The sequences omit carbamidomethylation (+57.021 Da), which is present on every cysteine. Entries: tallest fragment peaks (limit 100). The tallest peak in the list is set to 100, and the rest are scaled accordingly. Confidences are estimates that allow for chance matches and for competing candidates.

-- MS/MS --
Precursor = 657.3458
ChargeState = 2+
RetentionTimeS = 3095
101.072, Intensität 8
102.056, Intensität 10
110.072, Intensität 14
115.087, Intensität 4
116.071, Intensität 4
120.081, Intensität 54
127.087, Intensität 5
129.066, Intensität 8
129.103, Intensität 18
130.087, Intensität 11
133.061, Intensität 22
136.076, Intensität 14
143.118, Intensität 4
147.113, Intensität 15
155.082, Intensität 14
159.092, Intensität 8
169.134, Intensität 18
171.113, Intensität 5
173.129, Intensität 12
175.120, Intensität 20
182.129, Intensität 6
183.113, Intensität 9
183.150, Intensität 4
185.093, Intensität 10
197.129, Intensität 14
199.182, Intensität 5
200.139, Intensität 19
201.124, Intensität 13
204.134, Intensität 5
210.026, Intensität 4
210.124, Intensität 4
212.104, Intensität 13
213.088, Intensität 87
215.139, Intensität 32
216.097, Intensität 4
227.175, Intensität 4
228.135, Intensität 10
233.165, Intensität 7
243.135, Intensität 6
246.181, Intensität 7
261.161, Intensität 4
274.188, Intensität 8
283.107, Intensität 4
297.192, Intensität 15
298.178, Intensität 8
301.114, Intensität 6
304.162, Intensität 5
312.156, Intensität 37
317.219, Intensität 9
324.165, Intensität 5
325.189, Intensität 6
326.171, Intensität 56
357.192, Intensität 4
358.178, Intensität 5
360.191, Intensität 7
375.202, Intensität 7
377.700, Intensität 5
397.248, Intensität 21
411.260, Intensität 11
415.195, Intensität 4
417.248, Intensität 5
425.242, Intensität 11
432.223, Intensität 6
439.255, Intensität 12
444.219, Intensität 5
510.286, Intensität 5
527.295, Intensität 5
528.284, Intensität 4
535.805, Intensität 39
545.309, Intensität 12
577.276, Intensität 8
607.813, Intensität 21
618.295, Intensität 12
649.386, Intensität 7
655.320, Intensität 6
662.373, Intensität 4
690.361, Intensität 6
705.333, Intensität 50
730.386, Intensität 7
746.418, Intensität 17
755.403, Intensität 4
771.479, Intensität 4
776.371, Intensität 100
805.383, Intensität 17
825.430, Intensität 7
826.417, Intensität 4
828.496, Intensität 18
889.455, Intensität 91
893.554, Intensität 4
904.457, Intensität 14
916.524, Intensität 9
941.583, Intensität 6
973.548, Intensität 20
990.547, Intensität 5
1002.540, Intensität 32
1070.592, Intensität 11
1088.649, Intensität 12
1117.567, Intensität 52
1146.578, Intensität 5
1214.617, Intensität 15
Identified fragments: 101.072 [imm(Q)], 102.056 [imm(E)], 159.092 [imm(W)], 169.134 [a2], 175.120 [y1], 197.129 [b2], 304.162 [y2], 312.156 [b3], 326.171 [internal PDI], 397.248 [a4], 415.195 [y3-NH3], 425.242 [b4], 432.223 [y3], 439.255 [internal PDIL], 607.813 [y10^2], 618.295 [y4], 705.333 [y5], 776.371 [y6], 889.455 [y7], 1002.540 [y8], 1117.567 [y9], 1214.617 [y10]
Sequence: VPDILASWQER [99%]
Mods: none
Chemical formula: C59H92N16O18
Monoisotopic mass: 1312.6776 Da
Intensity explained: 42%
Bonds covered: 10 of 10
Measured neutral mass: 1312.677 Da
Probable co-eluting peptide: EIPGGLGSWVAVK (2+, m/z 656.87): 147.113 [y1], 243.135 [b2], 246.181 [y2], 317.219 [y3], 746.418 [y7], 916.524 [y9], 973.548 [y10]

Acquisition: The sample material stems from Fusarium graminearum. Conditions of this sample: extract: stress granule-enriched fraction. Protease: trypsin. Acquisition was done on Q Exactive.